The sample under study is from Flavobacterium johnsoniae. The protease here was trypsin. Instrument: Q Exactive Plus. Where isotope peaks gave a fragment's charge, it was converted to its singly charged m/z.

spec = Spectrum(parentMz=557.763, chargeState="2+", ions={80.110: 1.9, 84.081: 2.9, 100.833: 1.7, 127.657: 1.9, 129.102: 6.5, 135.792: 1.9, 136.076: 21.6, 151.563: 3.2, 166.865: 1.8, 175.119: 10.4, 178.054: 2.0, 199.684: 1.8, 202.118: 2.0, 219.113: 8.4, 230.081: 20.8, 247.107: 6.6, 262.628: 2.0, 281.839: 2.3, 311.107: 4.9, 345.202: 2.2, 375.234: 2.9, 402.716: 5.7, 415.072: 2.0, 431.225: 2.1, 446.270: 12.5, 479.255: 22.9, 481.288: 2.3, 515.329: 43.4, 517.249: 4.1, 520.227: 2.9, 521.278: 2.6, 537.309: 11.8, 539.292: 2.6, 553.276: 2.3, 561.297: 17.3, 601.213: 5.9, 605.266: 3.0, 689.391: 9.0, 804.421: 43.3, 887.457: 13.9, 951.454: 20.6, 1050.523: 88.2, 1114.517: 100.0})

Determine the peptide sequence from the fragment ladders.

Charge 2+ and m/z 557.763 put the neutral mass of the precursor at 1113.511 Da.

The y ions, taken from the C-terminus, build up from water plus a proton (19.018):
y1 175.119: +156.101 = R
y3 375.234: +200.115 = a gap, perhaps L/I + S, or T + V
y4 446.270: +71.036 = A
y5 561.297: +115.027 = D
y6 689.391: +128.094 = K
y7 804.421: +115.030 = D
y8 951.454: +147.033 = M(+15.99)
Subtracting the last y ion from MH+: 163.06 = Y

Sequence with mass gaps: YM(ox)DKDA<200.115>R.

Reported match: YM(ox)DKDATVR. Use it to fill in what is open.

- TV: calculated 200.116, observed 200.115
Total: 1113.512 Da calculated, 1113.511 Da from the precursor.

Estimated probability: 0.99
Annotation: 175.119 = y1+, 375.234 = y3+, 446.270 = y4+, 561.297 = y5+, 689.391 = y6+, 345.202 = y6++, 804.421 = y7+, 402.716 = y7++, 951.454 = y8+, 311.107 = b2+, 887.457 = y8-CH4SO+, 247.107 = b2-CH4SO+, 1114.517 = precursor+, 84.081 = immonium K-NH3, 136.076 = immonium Y